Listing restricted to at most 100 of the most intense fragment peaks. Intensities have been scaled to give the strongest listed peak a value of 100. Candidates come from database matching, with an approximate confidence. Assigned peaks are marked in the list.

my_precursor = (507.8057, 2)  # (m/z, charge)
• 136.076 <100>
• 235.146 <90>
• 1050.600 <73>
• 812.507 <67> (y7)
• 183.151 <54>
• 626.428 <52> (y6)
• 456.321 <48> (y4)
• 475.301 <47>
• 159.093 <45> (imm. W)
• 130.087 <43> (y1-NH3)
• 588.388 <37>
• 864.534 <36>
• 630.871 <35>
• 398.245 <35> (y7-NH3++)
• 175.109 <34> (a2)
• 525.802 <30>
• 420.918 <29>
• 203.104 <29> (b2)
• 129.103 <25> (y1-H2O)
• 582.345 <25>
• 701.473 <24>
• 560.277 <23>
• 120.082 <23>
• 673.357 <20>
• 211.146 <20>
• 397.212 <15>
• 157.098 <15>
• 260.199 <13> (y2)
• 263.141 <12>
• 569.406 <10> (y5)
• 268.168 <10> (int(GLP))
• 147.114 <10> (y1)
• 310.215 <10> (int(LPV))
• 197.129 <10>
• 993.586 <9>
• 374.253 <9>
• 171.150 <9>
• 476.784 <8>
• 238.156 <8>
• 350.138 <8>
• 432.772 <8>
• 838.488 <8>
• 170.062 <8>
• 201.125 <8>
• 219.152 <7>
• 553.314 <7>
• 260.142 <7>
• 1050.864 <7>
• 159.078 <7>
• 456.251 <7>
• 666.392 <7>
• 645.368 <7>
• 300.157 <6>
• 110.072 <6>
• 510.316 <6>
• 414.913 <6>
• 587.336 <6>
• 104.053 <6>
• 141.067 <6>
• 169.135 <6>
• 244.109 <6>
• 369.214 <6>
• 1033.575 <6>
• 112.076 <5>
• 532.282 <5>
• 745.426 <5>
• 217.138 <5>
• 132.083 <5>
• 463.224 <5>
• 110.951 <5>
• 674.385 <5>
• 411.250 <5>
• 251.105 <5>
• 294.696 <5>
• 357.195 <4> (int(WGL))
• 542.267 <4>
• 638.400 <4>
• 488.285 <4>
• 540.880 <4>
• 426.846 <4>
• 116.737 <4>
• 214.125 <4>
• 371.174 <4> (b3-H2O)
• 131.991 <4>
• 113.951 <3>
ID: TTWGLPVIK, 0.99
Molecular formula: C49H79N11O12 | Mass error: +5.8 ppm | Share of listed intensity explained: 30% | Bond coverage: 6 of 8 | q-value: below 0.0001 | Protein: Cytochrome-c oxidase (DEACI_0711, A0A8S0WEF1) | Residues the ladder does not order: P6-V7
Another precursor seems to contribute: YVPLGEYLLTAKR/3 at m/z 508.30, with b2 263.141, y3 374.253, y4 475.301, y5 588.388, y6 701.473, y7 864.534, y8 993.586, y9 1050.600

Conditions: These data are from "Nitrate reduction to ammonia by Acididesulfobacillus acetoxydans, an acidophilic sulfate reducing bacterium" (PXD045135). The sample originates from Acididesulfobacillus acetoxydans. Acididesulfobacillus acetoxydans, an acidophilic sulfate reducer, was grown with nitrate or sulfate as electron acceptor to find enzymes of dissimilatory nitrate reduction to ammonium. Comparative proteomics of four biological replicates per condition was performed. Recorded for this sample: strain: DSM 29876; material: cells; medium: anoxic basal medium with glycerol and yeast extract; time: mid-exponential phase; treatment: nitrate as electron acceptor (20 mM nitrate). The digest was prepared with trypsin. Instrument: Orbitrap Exploris 480 (fragmentation by HCD).